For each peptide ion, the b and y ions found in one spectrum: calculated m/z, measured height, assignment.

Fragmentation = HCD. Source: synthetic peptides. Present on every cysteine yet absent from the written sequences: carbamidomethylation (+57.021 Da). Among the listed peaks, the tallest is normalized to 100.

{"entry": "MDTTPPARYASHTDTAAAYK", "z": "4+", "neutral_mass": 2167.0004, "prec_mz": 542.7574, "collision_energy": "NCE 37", "productMz": [147.113, 247.075, 310.176, 348.122, 381.213, 452.250, 489.238, 523.287, 541.602, 573.953, 624.335, 649.804, 739.362, 811.900, 840.410, 860.426], "abundance": [100.0, 58.8, 52.9, 6.5, 35.1, 21.8, 8.7, 16.4, 6.9, 56.5, 29.8, 9.1, 36.1, 71.0, 31.5, 70.0], "ann": ["y1+", "b2+", "y2+", "b3+", "y3+", "y4+", "y9++", "y5+", "y15+++", "y16+++", "y6+", "y12++", "y7+", "y15++", "y8+", "y16++"]}

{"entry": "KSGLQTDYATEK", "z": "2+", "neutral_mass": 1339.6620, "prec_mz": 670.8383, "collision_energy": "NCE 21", "productMz": [147.113, 216.134, 276.155, 377.203, 386.240, 448.240, 514.298, 597.786, 606.791, 611.304, 615.346, 726.330, 730.373, 827.378, 893.436, 955.437, 964.473, 1125.542, 1194.564, 1212.574], "abundance": [30.9, 19.9, 15.6, 17.3, 16.3, 5.1, 9.2, 4.7, 18.7, 100.0, 3.9, 9.4, 89.7, 20.0, 9.3, 21.6, 12.6, 23.5, 36.0, 94.6], "ann": ["y1+", "b2+", "y2+", "y3+", "b4+", "y4+", "b5+", "b11++", "y11++", "y5+", "b6+", "y6+", "b7+", "y7+", "b8+", "y8+", "b9+", "y10+", "b11+", "y11+"]}

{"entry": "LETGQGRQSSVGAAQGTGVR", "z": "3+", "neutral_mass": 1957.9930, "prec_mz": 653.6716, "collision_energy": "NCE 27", "productMz": [175.119, 243.134, 309.172, 489.278, 617.337, 636.321, 688.374, 715.877, 759.411, 779.906, 808.417, 816.432, 858.940, 923.462, 1044.507, 1143.575], "abundance": [6.6, 30.6, 6.7, 27.2, 24.3, 11.7, 26.2, 19.3, 7.4, 11.2, 27.4, 49.6, 100.0, 9.4, 9.1, 11.7], "ann": ["y1+", "b2+", "y6++", "y5+", "y6+", "b13++", "y7+", "y15++", "y8+", "y16++", "y17++", "y9+", "y18++", "y19++", "b10+", "b11+"]}

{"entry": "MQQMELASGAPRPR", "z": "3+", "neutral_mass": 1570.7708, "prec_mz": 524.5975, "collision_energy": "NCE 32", "productMz": [175.119, 260.106, 263.166, 272.172, 298.685, 327.196, 370.712, 388.165, 406.230, 462.772, 525.326, 527.294, 592.814, 596.363, 653.384, 656.843, 720.872, 740.416, 811.453, 924.537, 1053.580], "abundance": [1.8, 23.8, 1.0, 3.5, 0.6, 2.1, 6.0, 7.6, 15.3, 23.5, 3.1, 29.6, 58.3, 1.1, 2.7, 100.0, 15.7, 4.8, 3.7, 1.6, 1.6], "ann": ["y1+", "b2+", "y4++", "y2+", "y5++", "y6++", "y7++", "b3+", "y8++", "y9++", "y4+", "y10++", "y11++", "y5+", "y6+", "y12++", "y13++", "y7+", "y8+", "y9+", "y10+"]}

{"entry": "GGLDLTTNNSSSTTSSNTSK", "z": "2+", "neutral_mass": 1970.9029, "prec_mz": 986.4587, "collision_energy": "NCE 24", "productMz": [147.113, 228.134, 234.145, 335.193, 343.161, 449.235, 456.245, 536.267, 557.293, 623.299, 708.316, 724.347, 758.840, 772.384, 815.382, 825.395, 912.427, 973.458, 999.459, 1060.491, 1086.491, 1200.534, 1314.577, 1415.625, 1516.672], "abundance": [13.8, 22.6, 40.8, 39.9, 84.3, 20.6, 52.2, 40.3, 58.5, 72.1, 19.3, 35.7, 14.7, 15.1, 29.3, 47.9, 51.4, 21.6, 60.7, 11.6, 76.3, 67.2, 79.2, 100.0, 87.7], "ann": ["y1+", "b3+", "y2+", "y3+", "b4+", "y4+", "b5+", "y5+", "b6+", "y6+", "y14++", "y7+", "y15++", "b8+", "y16++", "y8+", "y9+", "b10+", "y10+", "b11+", "y11+", "y12+", "y13+", "y14+", "y15+"]}

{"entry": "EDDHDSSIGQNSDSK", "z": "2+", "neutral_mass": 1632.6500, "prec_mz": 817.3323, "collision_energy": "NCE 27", "productMz": [234.145, 497.163, 550.247, 612.190, 637.784, 695.297, 699.222, 735.327, 752.811, 786.254, 848.411, 899.338, 935.443, 1022.475, 1137.502, 1400.520], "abundance": [79.1, 12.7, 13.2, 39.3, 22.0, 60.5, 10.7, 100.0, 15.9, 20.9, 13.9, 19.7, 19.9, 68.5, 45.8, 43.1], "ann": ["y2+", "b4+", "y5+", "b5+", "y12++", "y13++", "b6+", "y7+", "y14++", "b7+", "y8+", "b8+", "y9+", "y10+", "y11+", "b13+"]}

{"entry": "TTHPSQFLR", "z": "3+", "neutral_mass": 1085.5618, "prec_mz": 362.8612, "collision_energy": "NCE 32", "productMz": [175.119, 203.103, 218.139, 288.203, 340.162, 374.211, 435.271, 524.246, 563.330, 650.362, 747.415], "abundance": [100.0, 2.1, 2.1, 24.5, 9.5, 1.7, 28.9, 2.3, 6.4, 10.3, 46.4], "ann": ["y1+", "b2+", "y3++", "y2+", "b3+", "y6++", "y3+", "b5+", "y4+", "y5+", "y6+"]}

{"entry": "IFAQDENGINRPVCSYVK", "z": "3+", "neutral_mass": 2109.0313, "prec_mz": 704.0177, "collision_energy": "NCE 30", "productMz": [147.113, 246.181, 261.160, 332.197, 496.277, 561.790, 618.332, 646.843, 656.307, 703.864, 768.385, 825.899, 852.428, 889.928, 925.447, 932.936, 998.981], "abundance": [12.2, 5.2, 31.8, 5.5, 2.8, 2.4, 2.0, 5.0, 3.4, 44.9, 15.8, 35.6, 4.3, 32.4, 100.0, 20.6, 32.0], "ann": ["y1+", "y2+", "b2+", "b3+", "y4+", "y9++", "y10++", "y11++", "y5+", "y12++", "y13++", "y14++", "y7+", "y15++", "y16++", "b16++", "y17++"]}